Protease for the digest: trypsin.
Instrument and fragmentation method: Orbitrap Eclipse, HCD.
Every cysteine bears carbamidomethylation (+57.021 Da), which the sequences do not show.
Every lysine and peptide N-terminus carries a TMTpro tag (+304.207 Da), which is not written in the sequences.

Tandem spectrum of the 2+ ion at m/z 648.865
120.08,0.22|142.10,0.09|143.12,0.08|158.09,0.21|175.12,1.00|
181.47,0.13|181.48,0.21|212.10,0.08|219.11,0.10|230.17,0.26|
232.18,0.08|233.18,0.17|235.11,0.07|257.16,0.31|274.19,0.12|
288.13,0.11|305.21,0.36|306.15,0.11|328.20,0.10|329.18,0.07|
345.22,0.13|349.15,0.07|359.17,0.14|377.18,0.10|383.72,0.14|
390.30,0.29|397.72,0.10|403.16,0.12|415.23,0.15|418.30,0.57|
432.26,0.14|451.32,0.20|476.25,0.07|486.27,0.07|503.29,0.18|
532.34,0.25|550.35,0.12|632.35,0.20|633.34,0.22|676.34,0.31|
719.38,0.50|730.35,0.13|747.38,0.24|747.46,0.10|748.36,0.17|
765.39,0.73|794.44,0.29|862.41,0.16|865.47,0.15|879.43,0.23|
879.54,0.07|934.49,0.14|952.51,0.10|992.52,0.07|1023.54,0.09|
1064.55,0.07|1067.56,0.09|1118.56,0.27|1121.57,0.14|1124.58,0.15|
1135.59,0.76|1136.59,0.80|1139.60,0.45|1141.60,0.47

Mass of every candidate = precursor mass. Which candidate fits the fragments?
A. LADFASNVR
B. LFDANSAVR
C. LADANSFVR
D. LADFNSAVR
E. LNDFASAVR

E (LNDFASAVR). Match counts for b and y ions: 5 for A, 9 for B, 5 for C, 9 for D and 13 for E.

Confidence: 0.99
Marked peaks: 120.08 imm F, 158.09 y1-NH3, 175.12 y1, 219.11 internal-FA, 257.16 y2-NH3, 274.19 y2, 288.13 internal-FAS-H2O, 305.21 intact tag, 306.15 internal-FAS, 328.20 y3-NH3, 329.18 internal-ASAV, 345.22 y3, 377.18 internal-FASA, 390.30 a1, 415.23 y4-NH3, 418.30 b1, 432.26 y4, 486.27 y5-NH3, 503.29 y5, 532.34 b2, 632.35 y6-H2O, 633.34 y6-NH3, 747.38 y7-H2O, 748.36 y7-NH3, 765.39 y7, 794.44 b4, 862.41 y8-NH3, 865.47 b5, 879.43 y8, 934.49 b6-H2O, 952.51 b6, 1023.54 b7